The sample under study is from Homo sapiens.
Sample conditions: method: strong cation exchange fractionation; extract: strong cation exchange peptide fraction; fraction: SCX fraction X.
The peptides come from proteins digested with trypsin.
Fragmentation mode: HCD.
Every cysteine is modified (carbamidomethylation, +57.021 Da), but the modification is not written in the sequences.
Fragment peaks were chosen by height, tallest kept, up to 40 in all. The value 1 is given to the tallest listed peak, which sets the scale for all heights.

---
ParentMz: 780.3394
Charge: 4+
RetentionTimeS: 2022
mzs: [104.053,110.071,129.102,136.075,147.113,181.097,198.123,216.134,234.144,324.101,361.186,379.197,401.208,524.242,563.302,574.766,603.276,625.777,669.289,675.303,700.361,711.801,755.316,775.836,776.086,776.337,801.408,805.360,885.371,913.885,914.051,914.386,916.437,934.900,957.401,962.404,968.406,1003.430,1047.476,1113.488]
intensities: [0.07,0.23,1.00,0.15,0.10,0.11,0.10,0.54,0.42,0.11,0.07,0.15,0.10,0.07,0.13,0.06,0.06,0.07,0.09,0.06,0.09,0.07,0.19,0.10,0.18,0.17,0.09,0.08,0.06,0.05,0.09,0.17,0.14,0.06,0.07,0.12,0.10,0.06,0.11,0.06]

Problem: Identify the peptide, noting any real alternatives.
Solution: SKYCTETSGVHGDSPYGSGTMDTHSLESK - 99%

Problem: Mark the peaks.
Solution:
ion	m/z
y(1)	147.113
y(2)	234.144
y(5)	563.302
y(6)	700.361
y(7)	801.408
y(7)²⁺	401.208
y(8)	916.437
y(9)	1047.476
y(9)²⁺	524.242
y(10)²⁺	574.766
y(11)²⁺	603.276
y(13)²⁺	675.303
y(15)²⁺	805.360
y(18)²⁺	934.900
y(19)²⁺	1003.430
y(19)³⁺	669.289
y(26)³⁺	914.051
y(27)³⁺	968.406
b(2)	216.134
b(3)	379.197
b(8)	957.401
b(10)	1113.488
b(11)²⁺	625.777
b(13)²⁺	711.801
b(14)²⁺	755.316
b(16)²⁺	885.371
b(17)²⁺	913.885
b(27)³⁺	962.404
y(1)-H2O	129.102
b(2)-H2O	198.123
b(3)-H2O	361.186
b(3)-H2O²⁺	181.097
parent-H2O⁴⁺	775.836
parent-NH3⁴⁺	776.086
int. YC	324.101
immonium M	104.053
immonium H	110.071
immonium Y	136.075
parent-NH3⁴⁺ M+1	776.337
y(26)³⁺ M+1	914.386

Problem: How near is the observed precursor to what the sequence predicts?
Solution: Taking 780.3396 as the calculated m/z, the error equals -0.2 ppm.